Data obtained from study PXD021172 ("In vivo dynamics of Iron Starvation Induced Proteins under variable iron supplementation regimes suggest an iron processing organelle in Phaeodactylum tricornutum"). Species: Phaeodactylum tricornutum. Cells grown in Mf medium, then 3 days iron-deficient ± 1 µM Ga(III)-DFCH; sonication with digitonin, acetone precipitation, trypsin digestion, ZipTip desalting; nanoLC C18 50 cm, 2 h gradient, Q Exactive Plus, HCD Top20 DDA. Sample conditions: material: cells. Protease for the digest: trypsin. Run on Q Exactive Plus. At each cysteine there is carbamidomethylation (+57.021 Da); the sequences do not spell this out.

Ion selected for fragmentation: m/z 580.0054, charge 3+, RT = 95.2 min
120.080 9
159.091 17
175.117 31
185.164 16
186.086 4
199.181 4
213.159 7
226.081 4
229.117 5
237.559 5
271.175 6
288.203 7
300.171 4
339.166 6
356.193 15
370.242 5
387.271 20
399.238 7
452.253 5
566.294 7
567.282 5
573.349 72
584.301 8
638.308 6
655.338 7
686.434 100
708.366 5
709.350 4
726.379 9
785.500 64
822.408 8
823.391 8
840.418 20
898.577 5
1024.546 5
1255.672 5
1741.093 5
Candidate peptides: {"QNLIDAANIVIWVLR": "99%"}
Calculated monoisotopic mass: 1736.9937 Da; Matched intensity: 94%; Source protein: ABC transporter domain-containing protein (PTTT1_LOCUS16744, A0A8J9X2W3); Protein positions: 271-285; Measured neutral mass: 1736.994 Da; Residues the ladder does not order: Q1-L3, I4-D5
Matched peaks:
159.091: immonium W
175.117: y1
185.164: internal IV-CO
186.086: internal AN
213.159: internal IV
226.081: b2-NH3
229.117: internal ID
271.175: y2-NH3
288.203: y2
300.171: internal IW
339.166: b3-NH3
356.193: b3
370.242: y3-NH3
387.271: y3
399.238: internal VIW
452.253: b4-NH3
566.294: b5-H2O
567.282: b5-NH3
573.349: y4
584.301: b5
638.308: b6-NH3
655.338: b6
686.434: y5
708.366: b7-H2O
709.350: b7-NH3
726.379: b7
785.500: y6
822.408: b8-H2O
823.391: b8-NH3
840.418: b8
898.577: y7